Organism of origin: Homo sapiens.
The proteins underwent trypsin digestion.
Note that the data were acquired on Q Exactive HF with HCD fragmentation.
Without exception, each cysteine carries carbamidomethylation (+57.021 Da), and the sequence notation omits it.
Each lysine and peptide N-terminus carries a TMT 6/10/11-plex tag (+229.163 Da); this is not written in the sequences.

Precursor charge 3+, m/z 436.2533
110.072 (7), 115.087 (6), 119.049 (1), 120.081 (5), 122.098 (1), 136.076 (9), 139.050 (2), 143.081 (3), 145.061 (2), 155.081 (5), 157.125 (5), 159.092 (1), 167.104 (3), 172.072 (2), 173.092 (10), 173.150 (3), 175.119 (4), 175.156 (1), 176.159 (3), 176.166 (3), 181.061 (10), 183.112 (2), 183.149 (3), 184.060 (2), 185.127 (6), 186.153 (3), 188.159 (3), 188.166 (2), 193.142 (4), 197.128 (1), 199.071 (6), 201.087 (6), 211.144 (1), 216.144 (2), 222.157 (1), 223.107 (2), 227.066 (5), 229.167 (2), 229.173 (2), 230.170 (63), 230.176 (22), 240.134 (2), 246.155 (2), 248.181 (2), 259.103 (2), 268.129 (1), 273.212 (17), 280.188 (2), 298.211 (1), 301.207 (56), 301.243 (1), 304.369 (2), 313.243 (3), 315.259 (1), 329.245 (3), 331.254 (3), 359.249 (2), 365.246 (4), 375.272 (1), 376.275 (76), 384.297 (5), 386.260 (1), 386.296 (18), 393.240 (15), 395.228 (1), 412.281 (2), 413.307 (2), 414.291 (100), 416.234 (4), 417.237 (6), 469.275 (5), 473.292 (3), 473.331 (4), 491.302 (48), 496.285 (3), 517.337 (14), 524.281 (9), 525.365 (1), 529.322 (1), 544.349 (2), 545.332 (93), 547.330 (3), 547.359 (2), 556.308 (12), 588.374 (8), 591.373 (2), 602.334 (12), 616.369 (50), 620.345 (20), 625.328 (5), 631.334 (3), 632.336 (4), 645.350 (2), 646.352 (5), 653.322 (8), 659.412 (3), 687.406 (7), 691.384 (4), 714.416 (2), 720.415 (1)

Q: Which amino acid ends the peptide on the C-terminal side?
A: Lysine, symbol K.

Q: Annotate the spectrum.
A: 115.087: internal AA-CO, 143.081: internal AA, 173.092: internal AE-CO, 201.087: internal AE, 230.170: intact tag, 246.155: y2++, 273.212: a1, 301.207: b1, 359.249: y1-NH3, 376.275: y1, 386.296: a2, 414.291: b2, 473.292: y2-H2O, 491.302: y2, 517.337: a3, 545.332: b3, 588.374: a4, 602.334: y3-H2O, 616.369: b4, 620.345: y3, 659.412: a5, 687.406: b5, 691.384: y4

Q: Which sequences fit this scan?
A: ALMAAEDK, probability 99%